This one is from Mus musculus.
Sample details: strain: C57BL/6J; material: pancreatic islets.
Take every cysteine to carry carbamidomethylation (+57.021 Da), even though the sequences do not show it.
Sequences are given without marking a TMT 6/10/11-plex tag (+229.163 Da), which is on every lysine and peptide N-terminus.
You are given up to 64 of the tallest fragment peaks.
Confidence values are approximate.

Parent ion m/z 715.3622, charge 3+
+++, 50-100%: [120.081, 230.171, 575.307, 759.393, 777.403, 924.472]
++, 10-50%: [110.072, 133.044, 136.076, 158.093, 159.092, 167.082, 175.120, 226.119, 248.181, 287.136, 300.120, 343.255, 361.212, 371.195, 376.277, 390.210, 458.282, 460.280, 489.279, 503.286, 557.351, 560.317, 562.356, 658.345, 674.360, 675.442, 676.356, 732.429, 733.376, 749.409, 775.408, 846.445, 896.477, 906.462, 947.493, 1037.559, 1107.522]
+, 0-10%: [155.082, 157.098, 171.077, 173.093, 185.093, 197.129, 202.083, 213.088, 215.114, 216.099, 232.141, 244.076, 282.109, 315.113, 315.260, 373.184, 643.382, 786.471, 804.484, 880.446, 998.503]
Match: MVN(+0.98)TTFICTATNAVGTGR
Match confidence: confident
Modified residues: deamidation on N3
Formula: C87[13C]4H151N24[15N]O30S2
Backbone bonds with an ion: 16 of 17
Organism: Mus musculus
Observed mass: 2143.065 Da
Ion assignments: immonium F (120.081), immonium C(cam) (133.044), internal TA-H2O (155.082), internal VG (157.098), y1-NH3 (158.093), internal TA (173.093), y1 (175.120), y2-NH3 (215.114), internal TN (216.099), tag ion (230.171), y2 (232.141), internal ATN (287.136), b1 (361.212), y4-NH3 (373.184), y4 (390.210), b2 (460.280), y5 (489.279), y6 (560.317), b3 (575.307), b4-H2O (658.345), y7 (674.360), b4 (676.356), a5 (749.409), b5-H2O (759.393), y8 (775.408), b5 (777.403), y9 (846.445), a6 (896.477), b6-H2O (906.462), b6 (924.472), y10 (947.493), b7 (1037.559), y11 (1107.522)